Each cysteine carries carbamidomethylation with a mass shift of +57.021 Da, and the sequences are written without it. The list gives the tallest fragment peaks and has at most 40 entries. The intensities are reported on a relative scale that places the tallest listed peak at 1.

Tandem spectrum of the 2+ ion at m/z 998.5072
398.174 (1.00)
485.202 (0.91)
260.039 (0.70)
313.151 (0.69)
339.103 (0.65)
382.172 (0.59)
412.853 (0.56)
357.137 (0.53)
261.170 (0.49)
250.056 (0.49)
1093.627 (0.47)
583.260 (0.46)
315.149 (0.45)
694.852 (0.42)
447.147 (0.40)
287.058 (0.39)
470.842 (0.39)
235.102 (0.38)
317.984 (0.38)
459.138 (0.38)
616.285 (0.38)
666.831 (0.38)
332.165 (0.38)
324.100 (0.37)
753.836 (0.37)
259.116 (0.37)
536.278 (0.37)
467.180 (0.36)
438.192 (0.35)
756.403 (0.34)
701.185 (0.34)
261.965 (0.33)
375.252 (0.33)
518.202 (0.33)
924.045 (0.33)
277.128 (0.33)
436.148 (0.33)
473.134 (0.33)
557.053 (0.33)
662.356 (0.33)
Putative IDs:
  DGPSAGVTM[Oxidation]ATSFLSLALNK	tentative, 60%
Neutral mass: 1995.000 Da
Ions assigned:
357.137 → b4
467.180 → b6-H2O
485.202 → b6
756.403 → y14^2+
1093.627 → y10

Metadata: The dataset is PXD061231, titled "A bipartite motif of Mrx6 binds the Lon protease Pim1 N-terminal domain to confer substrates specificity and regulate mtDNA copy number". Sample species: Saccharomyces cerevisiae. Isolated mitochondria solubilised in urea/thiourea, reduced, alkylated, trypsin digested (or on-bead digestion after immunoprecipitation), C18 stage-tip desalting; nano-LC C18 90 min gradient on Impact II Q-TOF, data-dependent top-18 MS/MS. Recorded for this sample: material: mitochondria. For digestion, trypsin was used. Run on impact II. The software merged each recognised isotope cluster into one peak at charge 1.